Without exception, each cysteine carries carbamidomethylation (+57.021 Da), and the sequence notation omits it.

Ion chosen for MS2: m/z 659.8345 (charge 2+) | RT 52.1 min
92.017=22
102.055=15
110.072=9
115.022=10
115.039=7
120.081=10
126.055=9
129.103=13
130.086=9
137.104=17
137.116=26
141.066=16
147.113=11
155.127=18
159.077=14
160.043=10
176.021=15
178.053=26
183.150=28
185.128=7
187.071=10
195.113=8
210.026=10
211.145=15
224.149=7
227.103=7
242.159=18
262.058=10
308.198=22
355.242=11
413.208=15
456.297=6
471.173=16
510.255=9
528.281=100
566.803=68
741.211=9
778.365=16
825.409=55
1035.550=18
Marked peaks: {"E immonium": 102.06, "y1-H2O": 137.12, "y1": 155.13, "a2": 159.08, "b2": 187.07, "y2-H2O": 224.15, "y2": 242.16, "int. PPL": 308.20, "y3": 355.24, "y7^2": 413.21, "int. PEED": 471.17, "y10^2": 566.80, "y7": 825.41, "y9": 1035.55}
Sequence: GEPPLPEEDLSK[Label:13C(6)15N(2)]
Posterior probability: 99%
Could also be: none found
Molecular formula: C51[13C]6H91N11[15N]2O22
Share of listed intensity explained: 43%
Backbone bonds with an ion: 6 of 11
Source protein: Eukaryotic translation initiation factor 3 subunit H (EIF3H, O15372)
Organism: Homo sapiens
Measured neutral mass: 1317.654 Da
Order not fixed by the main ion series: G1-E2, P4-L5, P6-D9

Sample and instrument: Species: Homo sapiens. Conditions of this sample: strain: HEK293; material: cells; extract: streptavidin pulldown; silac mix: light naive cells vs heavy SBP-tagged eIF4A1-expressing cells. The digestion used trypsin. Spectra from Q Exactive.